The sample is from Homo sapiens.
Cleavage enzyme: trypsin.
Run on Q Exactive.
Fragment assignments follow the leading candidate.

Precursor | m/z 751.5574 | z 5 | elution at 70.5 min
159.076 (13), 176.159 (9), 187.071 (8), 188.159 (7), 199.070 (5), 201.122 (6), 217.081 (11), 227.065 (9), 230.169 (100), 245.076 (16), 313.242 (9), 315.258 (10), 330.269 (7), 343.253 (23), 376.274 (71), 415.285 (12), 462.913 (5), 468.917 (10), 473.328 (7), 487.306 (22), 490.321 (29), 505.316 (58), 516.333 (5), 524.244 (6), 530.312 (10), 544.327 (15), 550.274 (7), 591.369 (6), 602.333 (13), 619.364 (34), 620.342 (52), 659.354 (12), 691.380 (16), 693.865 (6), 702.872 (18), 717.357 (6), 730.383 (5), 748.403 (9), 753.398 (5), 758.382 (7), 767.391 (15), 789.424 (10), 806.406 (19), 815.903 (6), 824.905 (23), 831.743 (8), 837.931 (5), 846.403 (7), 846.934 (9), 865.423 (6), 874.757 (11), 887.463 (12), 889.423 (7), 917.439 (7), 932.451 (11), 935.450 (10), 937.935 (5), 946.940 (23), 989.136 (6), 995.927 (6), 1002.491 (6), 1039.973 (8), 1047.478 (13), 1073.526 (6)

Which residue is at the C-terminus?
Lysine (K).

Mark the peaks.
159.076 [int. DA-CO]; 187.071 [int. DA]; 217.081 [int. ED-CO]; 227.065 [int. ED-H2O]; 230.169 [whole tag]; 245.076 [int. ED]; 315.258 [a1]; 343.253 [b1]; 376.274 [y1]; 415.285 [int. GK(+229.16)]; 487.306 [y2-H2O]; 490.321 [b2]; 505.316 [y2]; 530.312 [int. DGK(+229.16)]; 544.327 [int. GK(+229.16)E]; 591.369 [a3]; 602.333 [y3-H2O]; 619.364 [b3]; 620.342 [y3]; 659.354 [int. DGK(+229.16)E]; 691.380 [y4]; 702.872 [b8-H3PO4^2]; 717.357 [int. DDK(+229.16)E]; 748.403 [b4]; 767.391 [b9-H3PO4^2]; 789.424 [y10^2]; 806.406 [y5]; 824.905 [b10-H3PO4^2]; 837.931 [y11-H2O^2]; 846.934 [y11^2]; 889.423 [b11-H3PO4^2]; 917.439 [y6-H2O]; 932.451 [b6-H3PO4]; 935.450 [y6]; 946.940 [b12-H3PO4^2]; 995.927 [b12^2]; 1039.973 [b14-H3PO4^2]; 1047.478 [b7-H3PO4]

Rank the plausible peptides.
(+229.16)-LFEES(+79.97)DDK(+229.16)EDEDADGK(+229.16)EVEDADEK(+229.16) (confidence 0.99)

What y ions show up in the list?
y1, y2, y3, y4, y5, y6, y10 and y11.

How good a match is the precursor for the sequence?
The m/z calculates to 751.5571, so the error is +0.5 ppm.

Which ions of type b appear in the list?
b1, b2, b3, b4 and b12.